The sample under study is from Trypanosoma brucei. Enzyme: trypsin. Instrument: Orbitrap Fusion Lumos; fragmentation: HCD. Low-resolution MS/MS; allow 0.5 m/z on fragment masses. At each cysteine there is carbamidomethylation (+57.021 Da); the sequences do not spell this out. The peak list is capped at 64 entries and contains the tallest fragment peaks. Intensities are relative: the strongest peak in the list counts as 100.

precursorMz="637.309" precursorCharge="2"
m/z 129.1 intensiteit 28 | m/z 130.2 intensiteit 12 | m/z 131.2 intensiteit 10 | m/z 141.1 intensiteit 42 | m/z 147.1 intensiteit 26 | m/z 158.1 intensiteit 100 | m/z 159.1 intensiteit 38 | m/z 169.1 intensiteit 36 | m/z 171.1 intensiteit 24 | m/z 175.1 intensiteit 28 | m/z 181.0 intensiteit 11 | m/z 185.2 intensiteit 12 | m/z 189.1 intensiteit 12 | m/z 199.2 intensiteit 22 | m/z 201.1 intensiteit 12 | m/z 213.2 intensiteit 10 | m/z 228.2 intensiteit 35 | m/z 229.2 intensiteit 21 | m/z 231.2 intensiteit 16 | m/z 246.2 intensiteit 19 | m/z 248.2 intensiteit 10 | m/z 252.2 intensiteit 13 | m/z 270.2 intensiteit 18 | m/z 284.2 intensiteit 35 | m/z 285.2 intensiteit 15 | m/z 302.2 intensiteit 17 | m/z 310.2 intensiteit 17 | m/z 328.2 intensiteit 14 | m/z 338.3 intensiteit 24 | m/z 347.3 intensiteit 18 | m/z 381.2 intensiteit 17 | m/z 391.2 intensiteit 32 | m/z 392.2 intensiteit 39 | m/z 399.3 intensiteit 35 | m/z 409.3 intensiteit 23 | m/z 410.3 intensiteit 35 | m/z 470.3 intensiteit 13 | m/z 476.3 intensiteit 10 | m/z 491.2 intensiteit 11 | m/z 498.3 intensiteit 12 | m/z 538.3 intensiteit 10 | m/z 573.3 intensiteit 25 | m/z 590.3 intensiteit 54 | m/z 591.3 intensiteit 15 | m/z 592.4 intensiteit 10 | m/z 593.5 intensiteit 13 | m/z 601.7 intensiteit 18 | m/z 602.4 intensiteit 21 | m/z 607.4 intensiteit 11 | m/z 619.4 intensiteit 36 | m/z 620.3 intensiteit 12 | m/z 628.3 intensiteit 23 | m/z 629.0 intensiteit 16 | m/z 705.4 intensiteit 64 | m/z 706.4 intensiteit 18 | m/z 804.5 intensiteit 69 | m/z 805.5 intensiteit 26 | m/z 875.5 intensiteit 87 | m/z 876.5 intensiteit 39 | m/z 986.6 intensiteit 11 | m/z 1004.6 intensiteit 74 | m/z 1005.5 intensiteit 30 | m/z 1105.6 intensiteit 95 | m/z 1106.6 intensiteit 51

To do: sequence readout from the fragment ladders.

From precursor m/z 637.309 and charge 2+, the neutral mass comes to 1272.603 Da.

y ions in order from the C-terminus, measured from water plus a proton (19.018):
y1 175.1: +156.1 = R
y2 246.2: +71.1 = A
y3 347.3: +101.1 = T
y4 476.3: +129.0 = E
y5 590.3: +114.0 = N
y6 705.4: +115.1 = D
y7 804.5: +99.1 = V
y8 875.5: +71.0 = A
y9 1004.6: +129.1 = E
y10 1105.6: +101.0 = T
From the end of the y ladder to the whole peptide (MH+): 168.0 = a gap that fits A + P (order open)

b series, N-terminal residue first, counted from a proton (1.007):
b2 169.1: +168.1 = a gap that fits A + P (order open)
b3 270.2: +101.1 = T
b4 399.3: +129.1 = E
b5 470.3: +71.0 = A

The steps fix (168.1 Da)TEAVDNETAR, where a mass stands for residues that they leave open.

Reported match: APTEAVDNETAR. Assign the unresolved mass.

168.1 = AP (calculated 168.090)
The peptide's calculated mass is 1272.595 Da.

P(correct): 0.99
Labelled peaks: 141.1 a2+; 169.1 b2+; 175.1 y1+; 228.2 y2-H2O+; 246.2 y2+; 252.2 b3-H2O+; 270.2 b3+; 347.3 y3+; 381.2 b4-H2O+; 399.3 b4+; 470.3 b5+; 476.3 y4+; 573.3 y5-NH3+; 590.3 y5+; 591.3 y5+ M+1; 628.3 precursor-H2O++; 705.4 y6+; 706.4 y6+ M+1; 804.5 y7+; 805.5 y7+ M+1; 875.5 y8+; 876.5 y8+ M+1; 986.6 y9-H2O+; 1004.6 y9+; 1005.5 y9+ M+1; 1105.6 y10+; 1106.6 y10+ M+1